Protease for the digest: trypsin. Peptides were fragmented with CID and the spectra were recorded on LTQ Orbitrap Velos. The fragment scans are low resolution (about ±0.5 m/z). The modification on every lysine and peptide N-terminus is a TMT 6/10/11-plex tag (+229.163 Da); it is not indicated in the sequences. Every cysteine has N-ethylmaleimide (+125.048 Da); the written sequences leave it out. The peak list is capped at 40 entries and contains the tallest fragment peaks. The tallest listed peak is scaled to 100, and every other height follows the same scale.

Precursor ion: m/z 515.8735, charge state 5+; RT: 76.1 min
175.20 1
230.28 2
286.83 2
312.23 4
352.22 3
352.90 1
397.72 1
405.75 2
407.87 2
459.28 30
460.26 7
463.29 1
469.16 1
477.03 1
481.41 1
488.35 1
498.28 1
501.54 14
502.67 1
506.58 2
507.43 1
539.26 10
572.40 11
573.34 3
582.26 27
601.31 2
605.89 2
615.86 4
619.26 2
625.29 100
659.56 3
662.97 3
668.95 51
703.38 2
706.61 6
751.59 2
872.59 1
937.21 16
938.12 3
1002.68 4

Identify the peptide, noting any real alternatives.
RPVLDREYQDIEEMIFHR (0.99)

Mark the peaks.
{"y(3)^2": 230.28, "y(4)^2": 286.83, "y(2)": 312.23, "y(5)^2": 352.22, "y(3)": 459.28, "y(3)+i": 460.26, "b(10)^3": 501.54, "b(11)^3 or b(7)-18^2": 539.26, "y(4)": 572.40, "y(4)+i": 573.34, "b(12)^3 or b(3)": 582.26, "b(13)^3": 625.29, "b(14)^3": 668.95, "y(5)": 703.38, "b(13)^2": 937.21, "b(14)^2": 1002.68}

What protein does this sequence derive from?
Amine oxidase [copper-containing] 3 (Aoc3, O70423), residues 169 to 186.